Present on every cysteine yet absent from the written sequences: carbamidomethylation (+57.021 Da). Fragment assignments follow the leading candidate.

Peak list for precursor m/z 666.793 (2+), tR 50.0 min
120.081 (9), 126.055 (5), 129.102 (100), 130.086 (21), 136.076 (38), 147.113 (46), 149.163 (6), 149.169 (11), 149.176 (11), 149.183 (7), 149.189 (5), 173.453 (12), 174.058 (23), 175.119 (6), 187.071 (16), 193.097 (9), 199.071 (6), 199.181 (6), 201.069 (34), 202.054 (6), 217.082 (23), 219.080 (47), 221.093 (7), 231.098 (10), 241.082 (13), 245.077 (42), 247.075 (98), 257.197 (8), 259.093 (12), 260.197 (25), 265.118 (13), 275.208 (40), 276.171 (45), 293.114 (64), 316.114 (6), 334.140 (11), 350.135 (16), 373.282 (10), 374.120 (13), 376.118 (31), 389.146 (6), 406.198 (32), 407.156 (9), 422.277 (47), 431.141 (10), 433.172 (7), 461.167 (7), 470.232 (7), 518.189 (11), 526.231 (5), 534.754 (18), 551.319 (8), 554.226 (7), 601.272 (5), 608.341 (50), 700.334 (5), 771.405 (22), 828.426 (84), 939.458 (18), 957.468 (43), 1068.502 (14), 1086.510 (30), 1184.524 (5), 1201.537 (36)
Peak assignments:
mz,ion
120.081,immonium F
129.102,y1-H2O
130.086,y1-NH3
136.076,immonium Y
147.113,y1
187.071,internal EG
193.097,internal GY-CO
217.082,internal DE-CO
219.080,a2
221.093,internal GY
231.098,internal EE-CO
241.082,internal EE-H2O
245.077,internal DE
247.075,b2
257.197,y2-H2O
259.093,internal EE
275.208,y2
276.171,internal FK
316.114,internal EEG
334.140,internal GEF
350.135,internal EGY
374.120,internal DEE
376.118,b3
407.156,internal EGYG
422.277,y3
431.141,internal DEEG
470.232,y8-H2O++
534.754,y9-H2O++
551.319,y4
601.272,y10++
608.341,y5
771.405,y6
828.426,y7
939.458,y8-H2O
957.468,y8
1068.502,y9-H2O
1086.510,y9
1201.537,y10
Interpretation: MDEEGYGEFKK
Probability: 99%
Competing matches: n/a
Mods: none
Elemental formula: C58H85N13O21S
Calculated mass: 1331.5704 Da
Explained intensity: 76%
Cleavages seen: 10 of 10
From protein: Multifunctional fusion protein (msrB, D5RDT2)
Protein's organism: Fusobacterium nucleatum
Observed mass: 1331.571 Da
Stretches of unproven order: none

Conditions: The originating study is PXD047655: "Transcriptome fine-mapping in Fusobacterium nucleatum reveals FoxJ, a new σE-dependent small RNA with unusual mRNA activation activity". Species: Fusobacterium nucleatum subsp. nucleatum ATCC 23726. The digestion used trypsin. The peptide ions were fragmented by HCD; the mass spectrometer was Orbitrap Fusion.